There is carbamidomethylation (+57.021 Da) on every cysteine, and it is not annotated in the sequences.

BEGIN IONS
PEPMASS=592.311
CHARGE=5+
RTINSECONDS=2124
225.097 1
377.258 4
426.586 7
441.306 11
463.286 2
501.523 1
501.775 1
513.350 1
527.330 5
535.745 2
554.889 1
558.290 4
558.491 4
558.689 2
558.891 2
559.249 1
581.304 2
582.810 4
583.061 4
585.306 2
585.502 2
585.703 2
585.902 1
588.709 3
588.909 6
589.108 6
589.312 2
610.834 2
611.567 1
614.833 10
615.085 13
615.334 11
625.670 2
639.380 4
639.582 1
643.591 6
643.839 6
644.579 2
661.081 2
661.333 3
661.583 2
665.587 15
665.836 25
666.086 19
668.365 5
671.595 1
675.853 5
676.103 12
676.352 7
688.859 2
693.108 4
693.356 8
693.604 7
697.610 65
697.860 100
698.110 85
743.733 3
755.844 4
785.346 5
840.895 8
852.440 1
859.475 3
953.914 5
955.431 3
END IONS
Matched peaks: y7++ at 441.31, b15++ at 840.90, y11+++ at 426.59, precursor-NH3^5 isotope at 589.11, precursor-NH3^5 at 588.91, y9++ at 527.33, y17+++ at 668.37, y11++ at 639.38, y24^5 isotope at 558.49, y24^5 at 558.29, y19+++ at 743.73, precursor-H2O^5 at 588.71, y15++ at 859.48, y24^5 2nd isotope at 558.69, precursor-NH3^5 2nd isotope at 589.31, y24^5 3rd isotope at 558.89, y4 at 513.35
Best hit: GLSEDARPEERPVEDSHGDVIRPLRK (0.90)
Molecular formula: C124H205N41O43; Calculated monoisotopic mass: 2956.5115 Da; Explained intensity: 14%; Bond coverage: 8 of 25; Residues the ladder does not order: G1-L2, S3-R7, P8-E9, E10-R11, P12-D15, S16-H17, G18-D19, V20-R22, P23-K26

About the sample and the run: The material is from Homo sapiens. Sample details: strain: U2OS; treatment: hydroxyurea; time: 24 h; extract: His10-SUMO-2 conjugate purification (denaturing). Digested with trypsin. Fragmentation type: HCD.